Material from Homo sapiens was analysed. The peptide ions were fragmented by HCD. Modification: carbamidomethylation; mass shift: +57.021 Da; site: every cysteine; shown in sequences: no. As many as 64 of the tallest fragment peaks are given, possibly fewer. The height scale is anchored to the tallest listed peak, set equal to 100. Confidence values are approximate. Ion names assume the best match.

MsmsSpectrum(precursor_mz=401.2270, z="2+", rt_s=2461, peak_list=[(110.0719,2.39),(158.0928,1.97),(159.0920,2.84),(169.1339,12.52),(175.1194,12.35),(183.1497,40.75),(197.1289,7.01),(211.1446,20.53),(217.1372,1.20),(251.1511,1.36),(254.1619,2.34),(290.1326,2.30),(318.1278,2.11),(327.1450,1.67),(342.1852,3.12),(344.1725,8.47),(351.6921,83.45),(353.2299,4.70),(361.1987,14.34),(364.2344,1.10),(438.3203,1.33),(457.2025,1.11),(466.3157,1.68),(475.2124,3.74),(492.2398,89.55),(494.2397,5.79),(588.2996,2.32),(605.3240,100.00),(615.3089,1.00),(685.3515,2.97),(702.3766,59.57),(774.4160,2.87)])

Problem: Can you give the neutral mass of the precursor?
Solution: Applying (m/z − 1.00728) × 2 yields 800.439 Da.

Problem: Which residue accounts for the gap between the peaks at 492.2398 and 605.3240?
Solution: The gap is 113.0842, which matches leucine or isoleucine (L/I), residue mass 113.0841.

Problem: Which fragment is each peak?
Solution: 175.1194 = y1 +R, 361.1987 = y2 +W, 492.2398 = y3 +M, 605.3240 = y4 +L, 702.3766 = y5 +P, 351.6921 = y5²⁺, 197.1289 = b2 +VP, 158.0928 = y1-NH3, 344.1725 = y2-NH3, 475.2124 = y3-NH3, 588.2996 = y4-NH3, 685.3515 = y5-NH3, 169.1339 = a2, 183.1497 = int(PL-CO), 211.1446 = int(PL), 290.1326 = int(MW-CO), 318.1278 = int(MW), 342.1852 = int(PLM), 159.0920 = W immonium

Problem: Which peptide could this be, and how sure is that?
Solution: VPLMWR (confidence 0.99)